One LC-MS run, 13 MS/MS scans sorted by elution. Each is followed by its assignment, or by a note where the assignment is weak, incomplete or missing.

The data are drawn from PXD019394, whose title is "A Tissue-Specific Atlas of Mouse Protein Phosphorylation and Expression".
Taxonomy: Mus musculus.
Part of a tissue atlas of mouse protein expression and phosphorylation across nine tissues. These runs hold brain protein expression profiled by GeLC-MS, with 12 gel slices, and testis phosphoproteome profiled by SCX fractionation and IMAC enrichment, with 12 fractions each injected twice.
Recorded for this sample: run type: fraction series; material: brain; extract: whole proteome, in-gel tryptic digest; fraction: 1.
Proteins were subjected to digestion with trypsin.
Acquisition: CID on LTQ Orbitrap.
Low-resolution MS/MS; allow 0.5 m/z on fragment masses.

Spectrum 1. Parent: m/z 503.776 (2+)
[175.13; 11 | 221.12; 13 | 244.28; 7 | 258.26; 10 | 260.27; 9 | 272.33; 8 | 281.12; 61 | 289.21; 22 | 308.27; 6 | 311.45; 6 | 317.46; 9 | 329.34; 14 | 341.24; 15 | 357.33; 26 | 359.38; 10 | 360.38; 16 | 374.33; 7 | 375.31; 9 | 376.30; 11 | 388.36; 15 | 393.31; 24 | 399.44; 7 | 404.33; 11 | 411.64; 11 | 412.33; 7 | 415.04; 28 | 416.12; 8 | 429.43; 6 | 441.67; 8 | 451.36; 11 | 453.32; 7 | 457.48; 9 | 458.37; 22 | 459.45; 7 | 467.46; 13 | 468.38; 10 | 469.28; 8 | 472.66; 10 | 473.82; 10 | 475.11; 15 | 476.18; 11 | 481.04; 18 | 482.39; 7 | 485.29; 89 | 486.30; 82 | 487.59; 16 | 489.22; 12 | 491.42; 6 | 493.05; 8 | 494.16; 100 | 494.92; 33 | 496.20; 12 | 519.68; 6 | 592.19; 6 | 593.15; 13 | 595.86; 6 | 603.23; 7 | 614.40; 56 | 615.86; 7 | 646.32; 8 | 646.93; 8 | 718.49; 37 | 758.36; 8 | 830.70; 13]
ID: LAAHPLN(deam)NR
Match confidence: 98%
Molecular formula: C43H71N15O13; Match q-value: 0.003; Protein: DmX-like protein 2 (Dmxl2, Q8BPN8); Taxon: Mus musculus; Residues the ladder does not order: L1-H4, P5-L6
Ion assignments: 175.13 (y1) | 272.33 (y2-17) | 289.21 (y2) | 375.31 (b4-18) | 393.31 (b4) | 404.33 (y3) | 603.23 (b6) | 614.40 (y5) | 718.49 (b7)

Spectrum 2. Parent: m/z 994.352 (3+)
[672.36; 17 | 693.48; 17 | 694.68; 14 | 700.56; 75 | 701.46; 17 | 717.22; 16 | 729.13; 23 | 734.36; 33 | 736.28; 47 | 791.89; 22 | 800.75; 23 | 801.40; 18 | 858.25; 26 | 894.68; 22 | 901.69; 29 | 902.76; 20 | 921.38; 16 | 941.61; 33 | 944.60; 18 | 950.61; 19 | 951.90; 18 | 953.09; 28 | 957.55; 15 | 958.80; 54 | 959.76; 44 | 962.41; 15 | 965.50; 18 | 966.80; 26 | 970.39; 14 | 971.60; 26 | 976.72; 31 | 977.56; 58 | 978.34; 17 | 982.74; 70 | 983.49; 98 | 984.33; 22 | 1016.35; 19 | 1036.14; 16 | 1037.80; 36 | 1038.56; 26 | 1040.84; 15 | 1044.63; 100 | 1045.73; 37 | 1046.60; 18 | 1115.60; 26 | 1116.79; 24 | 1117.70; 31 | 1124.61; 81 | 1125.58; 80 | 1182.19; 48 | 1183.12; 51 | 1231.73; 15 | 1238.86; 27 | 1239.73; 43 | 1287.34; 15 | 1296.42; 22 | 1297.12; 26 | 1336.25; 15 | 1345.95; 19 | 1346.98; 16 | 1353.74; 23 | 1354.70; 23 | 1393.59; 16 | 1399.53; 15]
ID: C(cam)DNDNDC(cam)GDNSDEAGC(cam)SHSC(pam)SSTQFK
Match confidence: 60%
Ion assignments: 700.56 (y12(2+)) | 717.22 (b6-17) | 734.36 (b6) | 736.28 (y13(2+)) | 800.75 (y14(2+)) | 858.25 (y15(2+)) | 901.69 (y16(2+)) | 958.80 (y17(2+) or y8) | 1016.35 (y18(2+)) | 1044.63 (y19(2+)) | 1124.61 (y20(2+)) | 1182.19 (y21(2+)) | 1353.74 (y24(2+)) | 1399.53 (y12)

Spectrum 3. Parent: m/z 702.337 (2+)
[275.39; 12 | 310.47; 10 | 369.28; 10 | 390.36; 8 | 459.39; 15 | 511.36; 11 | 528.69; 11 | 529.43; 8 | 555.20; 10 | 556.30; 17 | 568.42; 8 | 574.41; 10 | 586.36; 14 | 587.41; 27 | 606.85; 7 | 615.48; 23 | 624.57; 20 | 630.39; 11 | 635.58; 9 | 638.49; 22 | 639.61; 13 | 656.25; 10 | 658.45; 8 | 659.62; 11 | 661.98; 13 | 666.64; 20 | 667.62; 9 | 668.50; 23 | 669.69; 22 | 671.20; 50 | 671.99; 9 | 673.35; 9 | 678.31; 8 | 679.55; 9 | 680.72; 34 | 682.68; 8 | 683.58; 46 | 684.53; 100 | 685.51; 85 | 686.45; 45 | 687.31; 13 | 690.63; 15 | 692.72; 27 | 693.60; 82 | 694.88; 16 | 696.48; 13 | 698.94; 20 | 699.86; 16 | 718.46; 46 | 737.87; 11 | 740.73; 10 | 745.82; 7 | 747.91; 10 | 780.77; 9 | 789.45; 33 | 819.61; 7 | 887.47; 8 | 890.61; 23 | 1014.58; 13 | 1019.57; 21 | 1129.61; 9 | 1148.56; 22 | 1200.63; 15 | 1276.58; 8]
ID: GVVEETANN(deam)VDAGK
Match confidence: 60%
Close rivals: GVVEETAN(deam)NVDAGK (confidence 35%)
Protein: Bridge-like lipid transfer protein family member 1 (Bltp1, A2AAE1); Taxon: Mus musculus
Ion assignments (best match): 275.39 (y3) | 390.36 (y4) | 586.36 (y6-18) | 587.41 (a6 or y6-17) | 615.48 (b6) | 624.57 (y12(2+)) | 658.45 (a7) | 668.50 (b7-18) | 693.60 (parent-18(2+)) | 718.46 (y7) | 789.45 (y8) | 887.47 (a9) | 890.61 (y9) | 1014.58 (b10) | 1019.57 (y10) | 1129.61 (b11) | 1148.56 (y11) | 1200.63 (b12)

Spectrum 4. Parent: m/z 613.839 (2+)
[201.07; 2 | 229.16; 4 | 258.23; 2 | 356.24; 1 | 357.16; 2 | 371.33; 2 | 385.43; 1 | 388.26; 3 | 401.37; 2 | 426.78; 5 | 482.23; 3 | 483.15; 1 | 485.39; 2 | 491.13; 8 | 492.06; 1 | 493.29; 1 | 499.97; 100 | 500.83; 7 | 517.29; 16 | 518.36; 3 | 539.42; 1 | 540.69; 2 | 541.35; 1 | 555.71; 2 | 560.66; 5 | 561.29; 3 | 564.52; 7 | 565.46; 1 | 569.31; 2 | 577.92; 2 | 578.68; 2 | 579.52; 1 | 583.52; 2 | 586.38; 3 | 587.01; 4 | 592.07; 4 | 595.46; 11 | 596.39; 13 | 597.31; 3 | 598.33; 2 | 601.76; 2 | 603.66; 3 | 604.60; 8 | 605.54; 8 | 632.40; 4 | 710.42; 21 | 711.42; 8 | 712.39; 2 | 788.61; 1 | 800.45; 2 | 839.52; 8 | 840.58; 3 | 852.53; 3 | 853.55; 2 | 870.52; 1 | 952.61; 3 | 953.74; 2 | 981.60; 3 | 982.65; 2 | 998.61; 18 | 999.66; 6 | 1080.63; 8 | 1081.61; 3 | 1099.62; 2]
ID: VEPLRN(deam)ELQK
Match confidence: 98%
Molecular formula: C53H91N15O18; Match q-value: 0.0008; Protein: Cytoplasmic dynein 1 heavy chain 1 (Dync1h1, Q9JHU4); Taxon: Mus musculus; Residues the ladder does not order: P3-R5
Ion assignments: 229.16 (b2) | 258.23 (y2-17) | 371.33 (y3-17) | 388.26 (y3) | 491.13 (y8-18(2+)) | 499.97 (y8(2+)) | 517.29 (y4) | 518.36 (y4 13C) | 564.52 (y9(2+)) | 595.46 (b5) | 604.60 (parent-18(2+)) | 632.40 (y5) | 710.42 (b6) | 711.42 (b6 13C) | 839.52 (b7) | 840.58 (b7 13C) | 952.61 (b8) | 953.74 (b8 13C) | 981.60 (y8-17) | 982.65 (y8-17 13C) | 998.61 (y8) | 999.66 (y8 13C) | 1080.63 (b9) | 1081.61 (b9 13C)

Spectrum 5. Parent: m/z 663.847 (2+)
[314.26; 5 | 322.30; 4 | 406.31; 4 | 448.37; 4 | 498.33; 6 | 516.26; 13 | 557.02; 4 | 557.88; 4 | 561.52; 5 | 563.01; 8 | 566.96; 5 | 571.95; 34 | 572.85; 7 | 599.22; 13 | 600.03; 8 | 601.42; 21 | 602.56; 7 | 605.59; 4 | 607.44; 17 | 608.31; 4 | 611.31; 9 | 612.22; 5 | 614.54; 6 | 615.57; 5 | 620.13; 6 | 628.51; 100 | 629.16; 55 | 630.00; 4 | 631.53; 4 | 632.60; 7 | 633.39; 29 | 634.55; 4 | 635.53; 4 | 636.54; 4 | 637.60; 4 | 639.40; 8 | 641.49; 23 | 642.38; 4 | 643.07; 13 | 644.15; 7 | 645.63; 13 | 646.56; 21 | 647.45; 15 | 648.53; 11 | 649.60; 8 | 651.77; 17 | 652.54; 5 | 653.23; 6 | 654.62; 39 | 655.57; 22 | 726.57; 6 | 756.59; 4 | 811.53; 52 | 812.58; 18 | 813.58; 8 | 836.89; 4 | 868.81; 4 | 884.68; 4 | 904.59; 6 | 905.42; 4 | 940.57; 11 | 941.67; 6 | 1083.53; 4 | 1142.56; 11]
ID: LAN(deam)SEPIGTQAPK
Match confidence: 95%
Molecular formula: C57H95N15O21; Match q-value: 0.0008; Protein: Dystonin (Dst, Q91ZU6); Taxon: Mus musculus; Residues the ladder does not order: N3-S4, P6-I7, G8-A11, P12-K13
Ion assignments: 406.31 (y8(2+)) | 498.33 (b5-18) | 516.26 (b5) | 563.01 (y11-18(2+)) | 571.95 (y11(2+)) | 601.42 (y6) | 602.56 (y6 13C) | 607.44 (y12(2+)) | 654.62 (parent-18(2+)) | 811.53 (y8) | 812.58 (y8 13C) | 940.57 (y9) | 941.67 (y9 13C) | 1083.53 (b11) | 1142.56 (y11)

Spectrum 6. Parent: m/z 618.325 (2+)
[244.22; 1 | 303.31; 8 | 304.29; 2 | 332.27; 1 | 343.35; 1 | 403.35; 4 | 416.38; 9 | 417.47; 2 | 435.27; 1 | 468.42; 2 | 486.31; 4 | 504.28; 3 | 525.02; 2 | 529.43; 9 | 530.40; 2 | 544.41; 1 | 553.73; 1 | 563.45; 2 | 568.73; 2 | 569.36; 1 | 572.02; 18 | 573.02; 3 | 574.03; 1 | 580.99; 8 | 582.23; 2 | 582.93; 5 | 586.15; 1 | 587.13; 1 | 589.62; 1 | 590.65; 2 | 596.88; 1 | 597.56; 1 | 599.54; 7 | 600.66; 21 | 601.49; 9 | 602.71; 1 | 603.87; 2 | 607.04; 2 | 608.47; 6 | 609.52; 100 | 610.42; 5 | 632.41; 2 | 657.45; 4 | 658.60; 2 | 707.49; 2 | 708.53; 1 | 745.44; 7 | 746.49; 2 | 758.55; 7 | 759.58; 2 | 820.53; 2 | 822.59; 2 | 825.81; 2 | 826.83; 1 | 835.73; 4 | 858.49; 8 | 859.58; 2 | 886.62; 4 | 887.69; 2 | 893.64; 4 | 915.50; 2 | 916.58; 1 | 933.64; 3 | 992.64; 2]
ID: E(cam)YQTQLIQR
Match confidence: 55%
Close rivals: (cam)-EYQTQLIQR (confidence 15%)
Ion assignments (best match): 303.31 (y2) | 416.38 (y3) | 417.47 (y3 13C) | 529.43 (y4) | 530.40 (y4 13C) | 609.52 (parent-18(2+)) | 657.45 (y5) | 658.60 (y5 13C) | 758.55 (y6) | 759.58 (y6 13C) | 886.62 (y7) | 887.69 (y7 13C) | 933.64 (b7)

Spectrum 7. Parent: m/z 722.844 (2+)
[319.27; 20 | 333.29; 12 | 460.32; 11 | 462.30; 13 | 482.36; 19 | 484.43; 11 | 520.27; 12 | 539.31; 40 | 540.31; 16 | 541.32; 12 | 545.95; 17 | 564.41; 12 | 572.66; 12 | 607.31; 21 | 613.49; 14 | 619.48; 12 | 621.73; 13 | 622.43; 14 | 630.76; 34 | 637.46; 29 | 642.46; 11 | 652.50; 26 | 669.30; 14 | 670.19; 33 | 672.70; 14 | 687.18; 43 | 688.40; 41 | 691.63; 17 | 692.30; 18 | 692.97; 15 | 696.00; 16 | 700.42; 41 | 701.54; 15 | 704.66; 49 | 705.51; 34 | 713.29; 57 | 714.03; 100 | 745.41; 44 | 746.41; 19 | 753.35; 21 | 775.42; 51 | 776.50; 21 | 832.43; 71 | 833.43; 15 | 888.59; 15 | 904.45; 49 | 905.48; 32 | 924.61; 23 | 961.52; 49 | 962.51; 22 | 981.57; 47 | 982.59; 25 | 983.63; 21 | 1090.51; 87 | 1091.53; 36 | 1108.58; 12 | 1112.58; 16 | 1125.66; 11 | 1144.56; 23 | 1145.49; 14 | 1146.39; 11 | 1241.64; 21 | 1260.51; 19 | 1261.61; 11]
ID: ALGLEESPE(cam)EEGK
Match confidence: 40%
Close rivals: ALGLE(cam)ESPEEEGK (confidence 20%); ALGLEE(cam)SPEEEGK (confidence 10%)
Ion assignments (best match): 333.29 (y3) | 462.30 (y4) | 484.43 (b5) | 545.95 (y9(2+)) | 613.49 (b6) | 630.76 (y11(2+)) | 700.42 (b7) | 701.54 (b7 13C) | 714.03 (parent-18(2+)) | 745.41 (y6) | 746.41 (y6 13C) | 832.43 (y7) | 833.43 (y7 13C) | 961.52 (y8) | 962.51 (y8 13C) | 1090.51 (y9) | 1091.53 (y9 13C) | 1112.58 (b10) | 1241.64 (b11) | 1260.51 (y11) | 1261.61 (y11 13C)

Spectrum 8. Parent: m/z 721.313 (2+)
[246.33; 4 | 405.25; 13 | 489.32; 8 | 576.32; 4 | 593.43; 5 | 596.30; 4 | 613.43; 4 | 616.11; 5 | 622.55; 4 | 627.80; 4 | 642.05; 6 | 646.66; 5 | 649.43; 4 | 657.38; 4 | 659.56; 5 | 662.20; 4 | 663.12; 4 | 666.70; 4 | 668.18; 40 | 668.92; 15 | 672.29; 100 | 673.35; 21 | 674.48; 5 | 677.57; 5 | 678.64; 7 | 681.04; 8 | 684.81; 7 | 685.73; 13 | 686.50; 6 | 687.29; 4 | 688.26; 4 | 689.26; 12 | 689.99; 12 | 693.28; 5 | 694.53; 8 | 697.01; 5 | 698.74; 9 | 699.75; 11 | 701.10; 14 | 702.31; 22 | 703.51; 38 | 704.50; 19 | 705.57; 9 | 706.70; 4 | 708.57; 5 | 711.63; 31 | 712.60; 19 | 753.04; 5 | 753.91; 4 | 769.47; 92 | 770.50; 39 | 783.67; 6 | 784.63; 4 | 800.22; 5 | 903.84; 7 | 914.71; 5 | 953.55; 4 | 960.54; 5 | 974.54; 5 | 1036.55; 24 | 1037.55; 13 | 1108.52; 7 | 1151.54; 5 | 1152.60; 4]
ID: unassigned

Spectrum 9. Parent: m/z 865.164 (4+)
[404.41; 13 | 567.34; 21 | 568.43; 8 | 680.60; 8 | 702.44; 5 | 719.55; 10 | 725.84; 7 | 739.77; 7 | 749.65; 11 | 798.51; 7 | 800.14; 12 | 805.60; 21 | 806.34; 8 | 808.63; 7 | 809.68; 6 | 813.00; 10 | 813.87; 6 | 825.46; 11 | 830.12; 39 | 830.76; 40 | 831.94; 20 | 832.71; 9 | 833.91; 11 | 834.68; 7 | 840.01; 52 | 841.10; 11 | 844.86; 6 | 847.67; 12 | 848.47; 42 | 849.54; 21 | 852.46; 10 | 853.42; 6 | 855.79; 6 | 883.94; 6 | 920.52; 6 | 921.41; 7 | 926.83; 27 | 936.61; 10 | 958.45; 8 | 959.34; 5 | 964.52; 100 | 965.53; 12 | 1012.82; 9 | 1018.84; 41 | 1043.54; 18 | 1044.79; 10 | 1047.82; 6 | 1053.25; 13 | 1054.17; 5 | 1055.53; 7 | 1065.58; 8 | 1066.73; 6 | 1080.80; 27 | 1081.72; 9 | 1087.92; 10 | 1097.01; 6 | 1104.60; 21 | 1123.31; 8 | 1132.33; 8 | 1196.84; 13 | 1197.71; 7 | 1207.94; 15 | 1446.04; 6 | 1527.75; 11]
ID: VPNSSLSQTEPQVSNSHNPTSAEEQQLYWAK picked at isotope +1
Match confidence: 40%
Close rivals: VPNSSLSQTEPQVSN(deam)SHNPTSAEEQQLYWAK (confidence 25%); VPNSSLSQTEPQVSNSHN(deam)PTSAEEQQLYWAK (confidence 15%); VPNSSLSQTEPQ(deam)VSNSHNPTSAEEQQLYWAK (confidence 5%)
Protein: Dual E2 ubiquitin-conjugating enzyme/E3 ubiquitin-protein ligase BIRC6 (Birc6, O88738); Taxon: Mus musculus
Ion assignments (best match): 404.41 (y3) | 567.34 (y4) | 568.43 (y4 13C) | 680.60 (y5) | 805.60 (y21(3+)) | 808.63 (y6) | 848.47 (y22(3+)) | 936.61 (y7) | 1043.54 (b10) | 1053.25 (b20(2+)) | 1065.58 (y8) | 1066.73 (y8 13C) | 1132.33 (b22(2+)) | 1196.84 (b23(2+)) | 1207.94 (y21(2+)) | 1446.04 (b27(2+))

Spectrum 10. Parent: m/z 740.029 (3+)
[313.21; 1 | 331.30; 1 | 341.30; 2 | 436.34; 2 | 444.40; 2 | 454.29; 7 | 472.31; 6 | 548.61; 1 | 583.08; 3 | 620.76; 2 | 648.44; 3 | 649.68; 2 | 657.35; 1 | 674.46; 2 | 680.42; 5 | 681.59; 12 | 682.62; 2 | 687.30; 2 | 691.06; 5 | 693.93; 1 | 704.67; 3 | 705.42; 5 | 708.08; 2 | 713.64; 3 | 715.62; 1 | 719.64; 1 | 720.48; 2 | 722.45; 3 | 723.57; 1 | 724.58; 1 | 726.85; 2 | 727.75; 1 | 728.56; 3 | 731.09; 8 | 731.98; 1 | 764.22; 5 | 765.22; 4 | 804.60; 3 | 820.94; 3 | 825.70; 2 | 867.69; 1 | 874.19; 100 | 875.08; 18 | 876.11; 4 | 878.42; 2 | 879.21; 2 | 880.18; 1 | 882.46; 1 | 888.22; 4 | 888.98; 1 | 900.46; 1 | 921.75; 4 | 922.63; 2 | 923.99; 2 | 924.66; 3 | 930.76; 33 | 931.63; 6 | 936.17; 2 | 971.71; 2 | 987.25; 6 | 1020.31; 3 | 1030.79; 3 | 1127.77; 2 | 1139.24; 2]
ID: TGSILPPVGSSVGSVN(deam)GYHTC(cam)K
Match confidence: 55%
Ion assignments: 472.31 (b5) | 681.59 (y20-18(3+) or y20-17(3+)) | 708.08 (y5) | 874.19 (y17(2+)) | 930.76 (y18(2+)) | 987.25 (y19(2+))

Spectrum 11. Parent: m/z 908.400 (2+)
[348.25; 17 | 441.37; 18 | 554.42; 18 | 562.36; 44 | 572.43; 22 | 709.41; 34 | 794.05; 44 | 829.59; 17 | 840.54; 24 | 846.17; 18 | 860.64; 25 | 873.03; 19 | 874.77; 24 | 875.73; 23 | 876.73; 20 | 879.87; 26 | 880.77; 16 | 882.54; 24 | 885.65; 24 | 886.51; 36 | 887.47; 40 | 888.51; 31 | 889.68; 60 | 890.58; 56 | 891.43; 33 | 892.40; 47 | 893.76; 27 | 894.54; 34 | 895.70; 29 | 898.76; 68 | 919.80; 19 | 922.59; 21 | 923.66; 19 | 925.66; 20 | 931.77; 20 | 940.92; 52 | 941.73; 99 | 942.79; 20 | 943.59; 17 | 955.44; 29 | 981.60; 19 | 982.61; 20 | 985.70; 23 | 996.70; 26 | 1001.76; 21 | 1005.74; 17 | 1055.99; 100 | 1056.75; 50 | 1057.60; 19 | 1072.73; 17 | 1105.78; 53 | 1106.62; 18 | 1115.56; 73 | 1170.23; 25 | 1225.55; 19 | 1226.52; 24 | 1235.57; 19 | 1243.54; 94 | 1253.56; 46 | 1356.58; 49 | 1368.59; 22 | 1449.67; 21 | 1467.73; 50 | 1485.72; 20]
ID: DLTEIQC(cam)DMFDVNSK picked at isotope +1
Match confidence: 99%
Molecular formula: C75H119N19O29S2; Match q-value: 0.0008; Protein: Microtubule-actin cross-linking factor 1, isoforms 1/2/3/4 (Macf1, Q9QXZ0); Taxon: Mus musculus; Residues the ladder does not order: D1-L2, N13-K15
Ion assignments: 348.25 (y3) | 441.37 (b4-18) | 554.42 (b5-18) | 562.36 (y5) | 572.43 (b5) | 709.41 (y6) | 794.05 (y13(2+)) | 840.54 (y7) | 898.76 (parent-18(2+)) | 955.44 (y8) | 1115.56 (y9) | 1225.55 (y10-18 or a10) | 1226.52 (y10-17) | 1235.57 (b10-18) | 1243.54 (y10) | 1253.56 (b10) | 1356.58 (y11) | 1368.59 (b11) | 1449.67 (b12-18) | 1467.73 (b12) | 1485.72 (y12)

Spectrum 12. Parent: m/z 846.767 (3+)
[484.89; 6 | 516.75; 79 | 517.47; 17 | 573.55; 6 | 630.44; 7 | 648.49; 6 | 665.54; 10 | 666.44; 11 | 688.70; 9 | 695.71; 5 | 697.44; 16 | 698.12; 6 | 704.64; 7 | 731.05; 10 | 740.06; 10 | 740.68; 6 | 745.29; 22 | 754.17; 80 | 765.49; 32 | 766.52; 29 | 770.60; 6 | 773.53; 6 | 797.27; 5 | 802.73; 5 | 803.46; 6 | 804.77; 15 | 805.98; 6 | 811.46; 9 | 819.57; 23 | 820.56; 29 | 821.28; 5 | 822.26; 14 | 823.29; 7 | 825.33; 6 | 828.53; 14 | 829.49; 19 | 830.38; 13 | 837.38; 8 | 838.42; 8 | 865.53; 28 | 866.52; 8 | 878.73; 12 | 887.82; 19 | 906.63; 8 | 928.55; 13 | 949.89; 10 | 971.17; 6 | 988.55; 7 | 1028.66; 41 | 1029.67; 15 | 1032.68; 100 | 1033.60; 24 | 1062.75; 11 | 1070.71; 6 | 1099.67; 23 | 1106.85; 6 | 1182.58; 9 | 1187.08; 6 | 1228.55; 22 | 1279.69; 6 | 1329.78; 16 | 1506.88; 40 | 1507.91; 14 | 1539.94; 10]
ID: VDSILLTHIGDDNLPGIN(deam)SM(ox)LQR
Match confidence: 90%
Close rivals: VDSILLTHIGDDNLPGINSM(ox)LQ(deam)R (confidence 5%)
Molecular formula: C108H180N30O38S; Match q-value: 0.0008; Protein: Microtubule-associated protein 1B (Map1b, P14873); Taxon: Mus musculus; Residues the ladder does not order: V1-L6, T7-D12, G16-I17, N18-S19, M20-Q22
Ion assignments (best match): 516.75 (y9(2+) or b10-18(2+)) | 573.55 (y10(2+)) | 630.44 (y11(2+)) | 697.44 (b13(2+)) | 745.29 (b14-18(2+) or y13(2+)) | 754.17 (b14(2+)) | 765.49 (y6) | 802.73 (b15(2+)) | 822.26 (b16-18(2+) or y15-17(2+)) | 878.73 (y7 or b17-18(2+)) | 887.82 (b17(2+)) | 949.89 (y17(2+)) | 988.55 (b19(2+)) | 1032.68 (y9) | 1033.60 (y9 13C) | 1182.58 (b22(2+)) | 1279.69 (b12) | 1506.88 (b14) | 1507.91 (b14 13C)

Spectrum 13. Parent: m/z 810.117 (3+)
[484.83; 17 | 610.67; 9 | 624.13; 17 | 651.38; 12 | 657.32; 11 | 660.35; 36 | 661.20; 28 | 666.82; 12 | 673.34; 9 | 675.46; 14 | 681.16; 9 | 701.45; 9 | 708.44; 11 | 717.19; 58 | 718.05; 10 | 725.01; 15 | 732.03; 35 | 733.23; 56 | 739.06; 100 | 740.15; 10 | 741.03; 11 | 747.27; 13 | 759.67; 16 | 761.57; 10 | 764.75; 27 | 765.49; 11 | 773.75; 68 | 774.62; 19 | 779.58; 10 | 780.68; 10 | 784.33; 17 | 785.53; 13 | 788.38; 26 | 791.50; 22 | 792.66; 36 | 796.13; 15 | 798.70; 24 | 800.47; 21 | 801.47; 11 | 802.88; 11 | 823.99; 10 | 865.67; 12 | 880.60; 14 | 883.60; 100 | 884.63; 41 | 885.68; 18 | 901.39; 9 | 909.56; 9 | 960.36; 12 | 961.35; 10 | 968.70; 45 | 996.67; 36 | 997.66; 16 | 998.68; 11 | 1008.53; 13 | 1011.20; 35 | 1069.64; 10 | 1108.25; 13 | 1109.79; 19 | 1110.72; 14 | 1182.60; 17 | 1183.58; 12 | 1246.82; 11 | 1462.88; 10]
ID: TLH(cam)TTASNWLHLIPQTLSPLK
Match confidence: 30%
Close rivals: (cam)-TLHTTASNWLHLIPQTLSPLK (confidence 5%)
Ion assignments (best match): 624.13 (y11(2+)) | 651.38 (b11-18(2+)) | 660.35 (b11(2+)) | 717.19 (b12(2+)) | 739.06 (y19(3+)) | 773.75 (y13(2+) or b13(2+)) | 883.60 (y8) | 884.63 (y8 13C) | 909.56 (y16(2+)) | 960.36 (y17(2+)) | 996.67 (y9) | 997.66 (y9 13C) | 1069.64 (b9) | 1109.79 (y10) | 1110.72 (y10 13C) | 1182.60 (b10) | 1183.58 (b10 13C) | 1246.82 (y11)